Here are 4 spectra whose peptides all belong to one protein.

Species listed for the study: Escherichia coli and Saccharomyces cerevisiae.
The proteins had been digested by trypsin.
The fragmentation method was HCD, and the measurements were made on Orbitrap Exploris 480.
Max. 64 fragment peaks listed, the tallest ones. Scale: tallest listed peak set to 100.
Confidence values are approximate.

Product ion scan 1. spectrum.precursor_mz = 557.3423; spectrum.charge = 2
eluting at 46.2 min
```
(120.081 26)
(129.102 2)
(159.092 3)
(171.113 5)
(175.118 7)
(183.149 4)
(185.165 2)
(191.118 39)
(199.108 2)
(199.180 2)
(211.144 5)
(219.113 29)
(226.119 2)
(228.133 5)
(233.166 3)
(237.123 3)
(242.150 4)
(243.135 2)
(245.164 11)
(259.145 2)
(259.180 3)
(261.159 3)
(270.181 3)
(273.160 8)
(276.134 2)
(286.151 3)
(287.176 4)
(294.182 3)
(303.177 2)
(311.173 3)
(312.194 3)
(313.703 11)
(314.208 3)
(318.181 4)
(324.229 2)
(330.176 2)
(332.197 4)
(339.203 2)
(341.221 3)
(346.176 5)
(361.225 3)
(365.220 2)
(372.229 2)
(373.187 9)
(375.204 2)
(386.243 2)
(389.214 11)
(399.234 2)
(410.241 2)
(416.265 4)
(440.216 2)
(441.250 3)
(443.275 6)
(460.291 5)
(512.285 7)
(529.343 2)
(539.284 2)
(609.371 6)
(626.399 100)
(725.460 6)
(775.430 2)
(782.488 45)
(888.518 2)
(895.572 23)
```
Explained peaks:
ion	m/z
y1	175.118
y2	303.177
y3	416.265
y4	529.343
y5	626.399
y5++	313.703
y6	725.460
y7	782.488
y8	895.572
b2	219.113
b3	332.197
b4	389.214
y2-NH3	286.151
y3-NH3	399.234
y5-NH3	609.371
a2	191.118
a4	361.225
internal-LG	171.113
internal-PI-CO	183.149
internal-PI	211.144
internal-FL-CO	233.166
internal-IQ	242.150
internal-FL	261.159
internal-LGV	270.181
internal-FLG	318.181
internal-PII	324.229
immonium F	120.081
Proposed sequence: AFLGVPIIQR (99%)

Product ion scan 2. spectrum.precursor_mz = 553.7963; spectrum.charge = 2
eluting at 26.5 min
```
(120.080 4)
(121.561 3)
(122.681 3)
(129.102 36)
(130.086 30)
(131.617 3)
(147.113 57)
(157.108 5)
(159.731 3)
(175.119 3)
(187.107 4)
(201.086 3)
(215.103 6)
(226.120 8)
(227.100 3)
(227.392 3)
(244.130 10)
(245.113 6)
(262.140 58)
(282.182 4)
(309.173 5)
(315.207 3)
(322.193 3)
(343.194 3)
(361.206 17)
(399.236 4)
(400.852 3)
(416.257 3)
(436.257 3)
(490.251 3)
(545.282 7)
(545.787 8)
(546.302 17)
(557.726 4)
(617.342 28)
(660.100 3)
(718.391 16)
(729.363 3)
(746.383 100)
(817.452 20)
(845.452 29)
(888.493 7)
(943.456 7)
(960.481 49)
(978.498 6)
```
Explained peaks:
ion	m/z
y1	147.113
y2	262.140
y3	361.206
y4	490.251
b3	399.236
b4	546.302
b5	617.342
b5++	309.173
b6	746.383
b7	845.452
b8	960.481
y1-H2O	129.102
y1-NH3	130.086
y2-H2O	244.130
y2-NH3	245.113
y3-H2O	343.194
b6-NH3	729.363
b8-NH3	943.456
a6	718.391
a7	817.452
p-NH3++	545.282
internal-VD-CO	187.107
internal-AE	201.086
internal-VD	215.103
immonium F	120.080
p-NH3++ 13C	545.787
Proposed sequence: RELFAEVDK (99%)

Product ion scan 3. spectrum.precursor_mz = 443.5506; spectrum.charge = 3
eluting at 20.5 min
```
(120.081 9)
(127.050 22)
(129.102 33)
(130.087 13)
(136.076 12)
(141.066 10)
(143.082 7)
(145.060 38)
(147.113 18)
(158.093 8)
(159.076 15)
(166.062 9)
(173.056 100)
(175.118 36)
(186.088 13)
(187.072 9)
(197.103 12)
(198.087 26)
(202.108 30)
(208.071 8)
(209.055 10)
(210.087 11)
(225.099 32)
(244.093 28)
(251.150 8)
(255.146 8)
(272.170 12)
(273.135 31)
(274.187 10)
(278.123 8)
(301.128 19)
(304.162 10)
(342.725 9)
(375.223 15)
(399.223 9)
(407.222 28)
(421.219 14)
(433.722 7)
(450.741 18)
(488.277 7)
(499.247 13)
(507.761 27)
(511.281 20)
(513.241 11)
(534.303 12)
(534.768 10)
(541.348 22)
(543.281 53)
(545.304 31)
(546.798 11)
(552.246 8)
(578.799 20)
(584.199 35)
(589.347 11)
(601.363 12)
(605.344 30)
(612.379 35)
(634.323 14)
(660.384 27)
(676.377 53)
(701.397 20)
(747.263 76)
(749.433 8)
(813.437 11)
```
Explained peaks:
ion	m/z
y1	175.118
y2	274.187
y3	421.219
y4	534.303
y5	605.344
y6	676.377
y7	813.437
y7++	407.222
y8++	450.741
y9++	507.761
y10++	543.281
y11++	578.799
b2	173.056
b3	244.093
y1-NH3	158.093
y5-CH4SO	541.348
y6-CH4SO	612.379
y7-CH4SO++	375.223
y9-NH3++	499.247
y10-CH4SO++	511.281
y10-NH3++	534.768
y11-CH4SO++	546.798
a2	145.060
Proposed sequence: DGAANSHAAIM[Oxidation]VR (99%)

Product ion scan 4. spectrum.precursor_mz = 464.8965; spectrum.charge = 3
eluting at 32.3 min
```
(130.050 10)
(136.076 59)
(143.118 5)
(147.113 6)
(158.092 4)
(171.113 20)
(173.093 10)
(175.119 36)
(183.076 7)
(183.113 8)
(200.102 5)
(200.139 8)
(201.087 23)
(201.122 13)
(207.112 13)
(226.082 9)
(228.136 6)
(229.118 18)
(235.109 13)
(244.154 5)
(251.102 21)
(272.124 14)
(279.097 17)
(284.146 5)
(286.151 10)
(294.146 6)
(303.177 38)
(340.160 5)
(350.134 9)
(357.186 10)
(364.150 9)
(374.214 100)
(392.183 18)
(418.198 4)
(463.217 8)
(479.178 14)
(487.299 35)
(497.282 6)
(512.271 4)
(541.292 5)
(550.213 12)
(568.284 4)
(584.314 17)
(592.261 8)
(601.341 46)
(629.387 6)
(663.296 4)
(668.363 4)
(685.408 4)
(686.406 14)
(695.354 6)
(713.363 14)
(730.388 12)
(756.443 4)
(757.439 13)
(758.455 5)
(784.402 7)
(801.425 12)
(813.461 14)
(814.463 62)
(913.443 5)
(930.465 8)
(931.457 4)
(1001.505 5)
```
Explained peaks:
ion	m/z
y1	175.119
y2	303.177
y3	374.214
y4	487.299
y4++	244.154
y5	601.341
y6	730.388
y7	801.425
y8	930.465
y9	1001.505
b2	229.118
b3	392.183
b4	463.217
b5	592.261
b6	663.296
y1-NH3	158.092
y2-NH3	286.151
y3-NH3	357.186
y5-NH3	584.314
y6-NH3	713.363
y7-NH3	784.402
y8-NH3	913.443
a2	201.122
internal-AE-CO	173.093
internal-AE-H2O	183.076
internal-AQ	200.102
internal-NL-CO	200.139
internal-AE	201.087
internal-YA-CO	207.112
internal-NL	228.136
internal-YA	235.109
internal-DY-CO	251.102
internal-AEA	272.124
internal-DY	279.097
internal-DYA	350.134
internal-YAE	364.150
internal-DYAE	479.178
immonium Y	136.076
Proposed sequence: IDYAEAENLAQR (99%)

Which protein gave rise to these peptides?
Phosphoenolpyruvate-dependent phosphotransferase system (ptsP, P37177, Escherichia coli).

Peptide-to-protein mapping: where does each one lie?
AFLGVPIIQR (109-118), RELFAEVDK (256-264), DGAANSHAAIMVR (350-362), IDYAEAENLAQR (706-717).

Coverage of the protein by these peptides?
44 of 748 residues; coverage 6%.